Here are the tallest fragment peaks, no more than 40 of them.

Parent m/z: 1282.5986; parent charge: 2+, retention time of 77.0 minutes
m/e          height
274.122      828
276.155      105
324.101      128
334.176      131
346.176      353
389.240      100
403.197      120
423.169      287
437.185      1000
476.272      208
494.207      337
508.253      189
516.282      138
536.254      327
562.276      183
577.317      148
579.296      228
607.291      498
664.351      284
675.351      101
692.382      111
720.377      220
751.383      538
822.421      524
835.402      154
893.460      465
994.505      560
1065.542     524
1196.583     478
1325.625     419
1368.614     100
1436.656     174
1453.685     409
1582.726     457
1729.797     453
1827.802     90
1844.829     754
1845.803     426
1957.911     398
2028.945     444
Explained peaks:
276.155 y2 +EK
389.240 y3 +L
476.272 y4 +S
577.317 y5 +T
664.351 y6 +S
751.383 y7 +S
822.421 y8 +A
893.460 y9 +A
994.505 y10 +T
1065.542 y11 +A
1196.583 y12 +M
1325.625 y13 +E
1453.685 y14 +Q
1582.726 y15 +E
1729.797 y16 +F
1844.829 y17 +D
1957.911 y18 +L
2028.945 y19 +A
274.122 b2 +LC(cam)
437.185 b3 +Y
536.254 b4 +V
607.291 b5 +A
720.377 b6 +L
835.402 b7 +D
1368.614 b11
1436.656 y14-NH3
1827.802 y17-NH3
579.296 a5
692.382 a6
324.101 internal C(cam)Y
334.176 internal YVA
423.169 internal C(cam)YV
494.207 internal C(cam)YVA
Peptide candidates: {"LC(cam)YVALDFEQEMATAASSTSLEK": "almost certain, 99%"}
Chemical formula: C110H174N26O40S2
Calculated mass: 2563.1822 Da
Precursor error: +0.2 ppm
Bonds covered: 20 of 22
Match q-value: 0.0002
Source protein: Actin (PSYICH_LOCUS13795, A0A9P0D3M3)
Location: 217-239
Taxon: Psylliodes chrysocephalus

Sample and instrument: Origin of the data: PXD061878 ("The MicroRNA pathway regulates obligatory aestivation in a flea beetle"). The sample was prepared from Psylliodes chrysocephalus. Recorded for this sample: material: whole body, adult females (pool of 4). Digestion was done with trypsin. Acquisition: HCD on Q Exactive.